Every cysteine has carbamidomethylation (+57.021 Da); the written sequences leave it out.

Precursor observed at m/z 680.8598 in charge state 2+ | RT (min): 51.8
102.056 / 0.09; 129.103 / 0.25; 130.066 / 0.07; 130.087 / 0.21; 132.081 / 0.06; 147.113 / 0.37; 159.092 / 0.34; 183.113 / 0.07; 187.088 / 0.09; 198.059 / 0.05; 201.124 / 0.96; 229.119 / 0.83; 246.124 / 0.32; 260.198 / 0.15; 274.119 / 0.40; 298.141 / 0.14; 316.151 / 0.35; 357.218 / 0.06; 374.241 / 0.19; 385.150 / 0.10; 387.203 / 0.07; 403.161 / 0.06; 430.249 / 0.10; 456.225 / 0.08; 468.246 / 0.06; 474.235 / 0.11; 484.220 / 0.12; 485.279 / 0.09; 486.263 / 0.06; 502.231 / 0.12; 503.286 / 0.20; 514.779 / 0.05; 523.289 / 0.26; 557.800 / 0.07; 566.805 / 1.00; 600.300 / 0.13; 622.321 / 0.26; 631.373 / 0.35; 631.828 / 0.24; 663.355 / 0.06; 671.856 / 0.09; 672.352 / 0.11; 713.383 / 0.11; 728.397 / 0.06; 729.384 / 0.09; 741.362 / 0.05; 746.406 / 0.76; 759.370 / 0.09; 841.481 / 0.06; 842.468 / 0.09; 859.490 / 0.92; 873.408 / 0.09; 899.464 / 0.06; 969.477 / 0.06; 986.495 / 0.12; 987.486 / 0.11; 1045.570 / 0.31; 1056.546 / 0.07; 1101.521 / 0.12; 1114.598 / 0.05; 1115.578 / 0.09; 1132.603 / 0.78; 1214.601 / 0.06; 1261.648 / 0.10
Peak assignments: 102.056 -> Imm-E, 129.103 -> y1-H2O, 130.087 -> y1-NH3, 147.113 -> y1, 159.092 -> Imm-W, 201.124 -> a2, 229.119 -> b2, 246.124 -> internal-SW-CO, 260.198 -> y2, 274.119 -> internal-SW, 298.141 -> b3-H2O, 316.151 -> b3, 357.218 -> y3-NH3, 374.241 -> y3, 385.150 -> internal-ESW-H2O, 387.203 -> internal-SWL, 403.161 -> internal-ESW, 430.249 -> y7++, 474.235 -> a4, 484.220 -> b4-H2O, 502.231 -> b4, 503.286 -> y4, 514.779 -> y8-NH3++, 523.289 -> y8++, 557.800 -> y9-H2O++, 566.805 -> y9++, 622.321 -> y10-H2O++, 631.373 -> y5, 671.856 -> prec-H2O++, 672.352 -> prec-NH3++, 728.397 -> y6-H2O, 729.384 -> y6-NH3, 746.406 -> y6, 841.481 -> y7-H2O, 842.468 -> y7-NH3, 859.490 -> y7, 969.477 -> b8-H2O, 987.486 -> b8, 1045.570 -> y8, 1101.521 -> b9, 1114.598 -> y9-H2O, 1115.578 -> y9-NH3, 1132.603 -> y9, 1214.601 -> b10, 1261.648 -> y10
Ranking:
#1 VESWLDKENLK | 0.99
Molecular formula: C61H97N15O20; Calculated mass: 1359.7034 Da; Mass error: +1.2 ppm; Explained intensity: 88%; Backbone bonds with an ion: 10 of 10; Species: Segatella baroniae; Observed mass: 1359.705 Da; Order not fixed by the main ion series: none

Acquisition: The sample comes from Segatella baroniae B14. Conditions of this sample: strain: B14; material: cells; medium: M2-B. The proteins were cleaved with trypsin. These are HCD spectra acquired on Q Exactive HF.